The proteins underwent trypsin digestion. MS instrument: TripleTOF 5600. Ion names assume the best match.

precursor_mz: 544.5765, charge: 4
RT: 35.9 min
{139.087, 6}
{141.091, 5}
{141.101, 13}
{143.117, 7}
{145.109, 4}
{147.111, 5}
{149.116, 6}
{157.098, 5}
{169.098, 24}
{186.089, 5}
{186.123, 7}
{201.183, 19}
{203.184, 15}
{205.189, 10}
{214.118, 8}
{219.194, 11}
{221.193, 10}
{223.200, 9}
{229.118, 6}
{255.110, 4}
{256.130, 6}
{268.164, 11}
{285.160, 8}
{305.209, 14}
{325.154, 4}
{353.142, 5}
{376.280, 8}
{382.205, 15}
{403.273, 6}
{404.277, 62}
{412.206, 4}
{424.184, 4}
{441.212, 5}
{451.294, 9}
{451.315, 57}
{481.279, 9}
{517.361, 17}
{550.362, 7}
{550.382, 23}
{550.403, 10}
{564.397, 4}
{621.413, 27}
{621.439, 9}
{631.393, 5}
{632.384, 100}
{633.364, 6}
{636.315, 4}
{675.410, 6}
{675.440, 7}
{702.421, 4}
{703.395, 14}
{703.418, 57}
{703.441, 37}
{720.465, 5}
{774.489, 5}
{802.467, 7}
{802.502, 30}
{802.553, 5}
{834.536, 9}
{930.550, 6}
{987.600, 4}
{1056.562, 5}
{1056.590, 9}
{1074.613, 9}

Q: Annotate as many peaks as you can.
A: 632.384 -> b3; 404.277 -> b1; 451.315 -> y1; 703.418 -> b4; 802.502 -> b5; 621.413 -> y3; 169.098 -> internal-PA; 550.382 -> y2; 517.361 -> b2; 382.205 -> internal-PAVN; 305.209 -> whole tag; 141.101 -> internal-PA-CO; 268.164 -> internal-PAV; 1074.613 -> b8; 1056.590 -> b8-H2O; 834.536 -> y5; 214.118 -> internal-VN; 376.280 -> a1; 186.123 -> internal-VN-CO; 229.118 -> internal-LD; 930.550 -> b6; 256.130 -> internal-SPA; 987.600 -> y7-NH3

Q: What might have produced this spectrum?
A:
1) (itraq8)-VLDAVQGSPAVNVAVK(itraq8) 99%

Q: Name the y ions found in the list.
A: y1, y2, y3 and y5.

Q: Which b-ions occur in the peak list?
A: b1, b2, b3, b4, b5, b6 and b8.

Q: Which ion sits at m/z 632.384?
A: m/z 632.384 is labelled b3, which refers to the first 3 residues (VLD), charge 1+.